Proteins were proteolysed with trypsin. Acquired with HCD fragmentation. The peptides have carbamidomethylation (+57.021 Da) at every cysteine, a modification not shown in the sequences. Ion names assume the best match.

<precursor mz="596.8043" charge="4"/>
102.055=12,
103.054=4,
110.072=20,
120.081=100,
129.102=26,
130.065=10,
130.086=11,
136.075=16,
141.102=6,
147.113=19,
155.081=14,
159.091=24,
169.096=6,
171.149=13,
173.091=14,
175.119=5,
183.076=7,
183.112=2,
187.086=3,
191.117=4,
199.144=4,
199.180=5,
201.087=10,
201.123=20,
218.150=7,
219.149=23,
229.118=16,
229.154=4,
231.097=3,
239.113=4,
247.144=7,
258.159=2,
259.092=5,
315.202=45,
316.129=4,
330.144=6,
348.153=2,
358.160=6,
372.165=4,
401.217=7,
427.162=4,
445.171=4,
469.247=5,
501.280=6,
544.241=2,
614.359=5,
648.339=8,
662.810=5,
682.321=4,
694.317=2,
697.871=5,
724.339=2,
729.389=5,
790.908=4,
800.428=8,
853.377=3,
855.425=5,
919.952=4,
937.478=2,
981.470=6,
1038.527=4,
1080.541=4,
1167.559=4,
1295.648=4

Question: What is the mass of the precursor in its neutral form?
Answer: From (m/z − 1.00728) × 4 we get 2383.188 Da.

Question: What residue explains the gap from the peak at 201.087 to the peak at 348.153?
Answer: Spacing 147.066 -> phenylalanine (F), residue mass 147.068.

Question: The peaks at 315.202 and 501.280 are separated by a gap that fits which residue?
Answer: That is a gap of 186.078, so it matches tryptophan (W) (residue mass 186.079).

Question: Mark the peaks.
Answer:
- 147.113: y_1
- 218.150: y_2
- 315.202: y_3
- 501.280: y_4
- 614.359: y_5
- 729.389: y_6
- 800.428: y_7
- 937.478: y_8
- 469.247: y_8^2
- 1038.527: y_9
- 1167.559: y_10
- 1295.648: y_11
- 648.339: y_11^2
- 697.871: y_12^2
- 790.908: y_13^2
- 855.425: y_14^2
- 919.952: y_15^2
- 201.087: b_2
- 348.153: b_3
- 129.102: y_1-H2O
- 130.086: y_1-NH3
- 201.123: y_2-NH3
- 183.076: b_2-H2O
- 330.144: b_3-H2O
- 102.055: a_1
- 173.091: a_2
- 141.102: int. PA-CO
- 169.096: int. PA
- 171.149: int. VV-CO
- 199.144: int. VV
- 219.149: int. FV-CO
- 229.118: int. VE
- 231.097: int. ET
- 239.113: int. TH
- 247.144: int. FV
- 259.092: int. EE
- 316.129: int. EW
- 358.160: int. VEE
- 427.162: int. EEW-H2O
- 445.171: int. EEW
- 544.241: int. VEEW
- 110.072: immonium H
- 120.081: immonium F
- 159.091: immonium W

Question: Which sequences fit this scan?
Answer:
1. EAFVVEEWVKETHADLWPAK [very strong]